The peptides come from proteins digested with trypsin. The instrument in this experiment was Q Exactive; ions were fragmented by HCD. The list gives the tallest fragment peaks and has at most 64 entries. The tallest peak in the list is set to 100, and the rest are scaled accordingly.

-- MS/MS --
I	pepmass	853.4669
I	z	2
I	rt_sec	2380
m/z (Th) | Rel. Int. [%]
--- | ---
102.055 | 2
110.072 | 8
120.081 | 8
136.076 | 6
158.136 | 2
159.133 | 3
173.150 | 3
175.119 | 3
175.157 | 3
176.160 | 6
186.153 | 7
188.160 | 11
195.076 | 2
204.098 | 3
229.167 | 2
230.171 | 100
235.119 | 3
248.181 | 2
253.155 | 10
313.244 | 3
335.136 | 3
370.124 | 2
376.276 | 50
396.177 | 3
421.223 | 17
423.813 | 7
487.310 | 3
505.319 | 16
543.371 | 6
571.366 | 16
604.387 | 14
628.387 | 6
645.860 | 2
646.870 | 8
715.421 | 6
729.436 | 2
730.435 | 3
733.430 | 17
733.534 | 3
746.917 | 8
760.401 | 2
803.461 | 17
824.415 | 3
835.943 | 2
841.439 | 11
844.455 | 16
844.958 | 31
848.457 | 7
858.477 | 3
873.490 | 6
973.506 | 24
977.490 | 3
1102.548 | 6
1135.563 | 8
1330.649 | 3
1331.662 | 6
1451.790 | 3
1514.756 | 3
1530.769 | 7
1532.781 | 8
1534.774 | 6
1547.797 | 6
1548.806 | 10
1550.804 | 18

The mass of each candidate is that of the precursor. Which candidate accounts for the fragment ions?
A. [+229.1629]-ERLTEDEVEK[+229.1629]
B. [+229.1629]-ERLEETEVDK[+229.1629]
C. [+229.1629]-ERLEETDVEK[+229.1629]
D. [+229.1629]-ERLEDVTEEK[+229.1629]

Choose A, [+229.1629]-ERLTEDEVEK[+229.1629]. Per candidate, the matched b and y ions number 12 for A, 3 for B, 6 for C and 4 for D.

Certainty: 90%
Annotation: {"102.055": "imm E", "376.276": "y1+", "421.223": "b5-NH3++", "487.310": "a2+", "505.319": "y2+", "604.387": "y3+", "628.387": "b3+", "715.421": "y4-H2O+", "729.436": "b4+", "733.430": "y4+", "841.439": "b5-NH3+", "844.455": "precursor-H2O++", "844.958": "precursor-NH3++", "848.457": "y5+", "858.477": "b5+", "973.506": "b6+", "977.490": "y6+", "1102.548": "b7+", "1330.649": "b9+"}